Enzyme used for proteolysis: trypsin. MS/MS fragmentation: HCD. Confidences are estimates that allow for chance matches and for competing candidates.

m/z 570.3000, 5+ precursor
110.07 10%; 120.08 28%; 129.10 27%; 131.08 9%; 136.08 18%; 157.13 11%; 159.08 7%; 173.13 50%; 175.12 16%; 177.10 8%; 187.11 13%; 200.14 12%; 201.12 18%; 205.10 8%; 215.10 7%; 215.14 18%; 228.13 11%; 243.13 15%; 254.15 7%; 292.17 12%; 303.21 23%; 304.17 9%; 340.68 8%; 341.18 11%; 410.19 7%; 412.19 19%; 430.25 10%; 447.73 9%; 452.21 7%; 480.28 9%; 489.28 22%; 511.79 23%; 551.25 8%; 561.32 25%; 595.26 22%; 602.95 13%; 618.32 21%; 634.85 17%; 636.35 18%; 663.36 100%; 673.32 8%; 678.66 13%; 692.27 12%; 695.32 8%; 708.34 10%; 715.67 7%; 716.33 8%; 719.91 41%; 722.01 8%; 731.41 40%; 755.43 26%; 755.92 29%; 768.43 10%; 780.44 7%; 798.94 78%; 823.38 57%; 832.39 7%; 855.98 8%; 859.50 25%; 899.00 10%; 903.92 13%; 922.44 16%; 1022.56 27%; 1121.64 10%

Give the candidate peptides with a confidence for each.
LC(+57.02)HNALDVQSLSALGFVYKLEGEKR [90%]

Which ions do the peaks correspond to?
y11 2+ 663.36, y14 2+ 798.94, int. SL-CO 173.13, y12 2+ 719.91, y6 731.41, y13 2+ 13C 755.92, immonium F 120.08, y8 1022.56, y13 2+ 755.43, y9 2+ 561.32, y7 859.50, y2 303.21, y8 2+ 511.79, y4 489.28, y5 618.32, immonium Y 136.08, int. LE-CO 215.14, int. SL 201.12, y10 2+ 634.85, y1 175.12, int. LE 243.13, int. DV-CO 187.11, int. YK 292.17, int. VQ-CO 200.14, int. VQ 228.13, y9 1121.64, y16 2+ 899.00, immonium H 110.07, y7 2+ 430.25, int. SA-CO 131.08, int. GFV 304.17, int. GF-CO 177.10, int. GF 205.10, int. DV 215.10, int. SA 159.08

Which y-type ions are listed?
y1, y2, y4, y5, y6, y7, y8, y9, y10, y11, y12, y13, y14 and y16.

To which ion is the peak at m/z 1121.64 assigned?
At m/z 1121.64 the ion is y9, which denotes the last 9 residues (VYKLEGEKR), charge 1+.